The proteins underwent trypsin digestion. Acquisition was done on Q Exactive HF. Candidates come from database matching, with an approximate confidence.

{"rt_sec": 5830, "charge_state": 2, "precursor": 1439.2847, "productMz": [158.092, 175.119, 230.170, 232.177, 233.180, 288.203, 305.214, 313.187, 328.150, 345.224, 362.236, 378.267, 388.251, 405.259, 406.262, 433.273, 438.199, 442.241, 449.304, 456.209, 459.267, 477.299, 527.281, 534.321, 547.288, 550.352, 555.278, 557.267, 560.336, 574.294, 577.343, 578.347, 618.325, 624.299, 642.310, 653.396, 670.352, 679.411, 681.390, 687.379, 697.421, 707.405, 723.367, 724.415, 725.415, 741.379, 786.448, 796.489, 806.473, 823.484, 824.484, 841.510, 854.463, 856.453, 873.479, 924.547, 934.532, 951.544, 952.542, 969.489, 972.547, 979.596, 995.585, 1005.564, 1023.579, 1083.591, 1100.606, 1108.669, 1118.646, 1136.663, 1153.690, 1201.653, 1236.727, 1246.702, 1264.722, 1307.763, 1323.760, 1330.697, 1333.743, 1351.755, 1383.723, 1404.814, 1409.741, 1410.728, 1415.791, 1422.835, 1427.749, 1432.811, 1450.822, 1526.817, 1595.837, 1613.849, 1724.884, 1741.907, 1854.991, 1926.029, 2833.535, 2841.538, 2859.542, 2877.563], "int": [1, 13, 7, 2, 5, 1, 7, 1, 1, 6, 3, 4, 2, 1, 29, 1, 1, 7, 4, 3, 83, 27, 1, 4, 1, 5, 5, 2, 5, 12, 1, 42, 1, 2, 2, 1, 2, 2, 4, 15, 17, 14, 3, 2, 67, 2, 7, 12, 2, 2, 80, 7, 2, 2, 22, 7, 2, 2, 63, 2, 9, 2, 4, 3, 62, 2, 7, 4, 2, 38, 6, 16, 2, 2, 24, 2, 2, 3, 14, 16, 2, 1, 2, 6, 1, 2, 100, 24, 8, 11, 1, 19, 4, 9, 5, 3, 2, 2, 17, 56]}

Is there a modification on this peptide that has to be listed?
Yes. Modification(s): a TMTpro tag on the N-terminus.

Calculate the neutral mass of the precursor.
The value is 2876.555 Da, the product of (m/z − 1.00728) and 2.

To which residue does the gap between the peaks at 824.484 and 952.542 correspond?
Delta = 128.058; match: glutamine (Q) (residue mass 128.059).

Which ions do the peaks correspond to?
| m/z | ion |
|---|---|
| 158.092 | y1-NH3 |
| 175.119 | y1 |
| 288.203 | y2 |
| 305.214 | intact tag |
| 313.187 | QAL internal |
| 328.150 | PET internal |
| 345.224 | y3 |
| 378.267 | a1 |
| 406.262 | b1 |
| 442.241 | y4-NH3 |
| 449.304 | a2 |
| 456.209 | PETQ internal |
| 459.267 | y4 |
| 477.299 | b2 |
| 550.352 | a3 |
| 555.278 | PETQV internal |
| 557.267 | y5-NH3 |
| 560.336 | b3-H2O |
| 574.294 | y5 |
| 578.347 | b3 |
| 642.310 | PETQVS internal |
| 670.352 | y6-NH3 |
| 687.379 | y6 |
| 697.421 | a4 |
| 707.405 | b4-H2O |
| 725.415 | b4 |
| 786.448 | y7 |
| 796.489 | a5 |
| 806.473 | b5-H2O |
| 824.484 | b5 |
| 856.453 | y8-NH3 |
| 873.479 | y8 |
| 924.547 | a6 |
| 934.532 | b6-H2O |
| 952.542 | b6 |
| 972.547 | y9 |
| 995.585 | a7 |
| 1005.564 | b7-H2O |
| 1023.579 | b7 |
| 1100.606 | y10 |
| 1108.669 | a8 |
| 1118.646 | b8-H2O |
| 1136.663 | b8 |
| 1201.653 | y11 |
| 1236.727 | a9 |
| 1246.702 | b9-H2O |
| 1264.722 | b9 |
| 1323.760 | a10 |
| 1330.697 | y12 |
| 1333.743 | b10-H2O |
| 1351.755 | b10 |
| 1409.741 | y13-H2O |
| 1410.728 | y13-NH3 |
| 1422.835 | a11 |
| 1427.749 | y13 |
| 1432.811 | b11-H2O |
| 1450.822 | b11 |
| 1526.817 | y14 |
| 1595.837 | y15-H2O |
| 1613.849 | y15 |
| 1724.884 | y16-NH3 |
| 1741.907 | y16 |
| 1854.991 | y17 |
| 1926.029 | y18 |
| 2877.563 | parent |

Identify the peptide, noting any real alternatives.
(tmtpro)-TATFVQALQSVPETQVSVLDNGLR
Confidence: almost certain